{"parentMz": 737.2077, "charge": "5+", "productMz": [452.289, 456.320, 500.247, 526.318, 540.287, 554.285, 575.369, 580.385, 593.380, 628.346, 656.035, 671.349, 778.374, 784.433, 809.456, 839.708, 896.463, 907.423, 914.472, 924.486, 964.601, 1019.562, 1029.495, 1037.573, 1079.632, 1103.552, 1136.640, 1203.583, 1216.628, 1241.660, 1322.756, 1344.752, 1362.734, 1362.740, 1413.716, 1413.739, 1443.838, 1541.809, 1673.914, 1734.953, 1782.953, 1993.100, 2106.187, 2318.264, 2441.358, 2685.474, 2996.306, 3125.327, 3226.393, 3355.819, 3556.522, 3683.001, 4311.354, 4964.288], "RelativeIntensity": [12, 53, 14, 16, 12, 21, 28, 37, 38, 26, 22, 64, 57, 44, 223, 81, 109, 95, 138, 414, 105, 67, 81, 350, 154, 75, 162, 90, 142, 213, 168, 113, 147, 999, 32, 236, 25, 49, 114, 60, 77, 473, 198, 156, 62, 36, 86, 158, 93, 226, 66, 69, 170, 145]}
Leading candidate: DVLPITMIDKDDRVEKPAGIIPEVIDSEHPVLK 90%
Chemical formula: C164H273N41O52S | Matched intensity: 27% | Bonds covered: 8 of 32 | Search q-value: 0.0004 | Protein: Putative glutamine amidotransferase domain-containing protein (CD630_03040, Q18D46) | Protein positions: 137-169 | Species: Clostridioides difficile
Fragment annotation:
924.486: y8
1037.573: y9
809.456: y7
1241.660: b11
1136.640: y10
1362.734: y12
1019.562: y9-18
671.349: PITMID internal
2441.358: y22
456.320: y4
593.380: y5
554.285: PEVID internal
500.247: DRVE internal
452.289: PAGII internal

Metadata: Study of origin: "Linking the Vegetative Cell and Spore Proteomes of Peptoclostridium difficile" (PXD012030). Species: Clostridioides difficile 630. The study compares the proteomes of Peptoclostridium difficile vegetative cells and spores. 15N-labelled vegetative cells are mixed with unlabelled spores for relative quantification of proteins shared or specific to each cell form. Experimental condition: strain: 630; method: 15N metabolic labelling; ZIC-HILIC fractionation; nanoLC FT-ICR MS/MS. Proteins were cut into peptides with trypsin.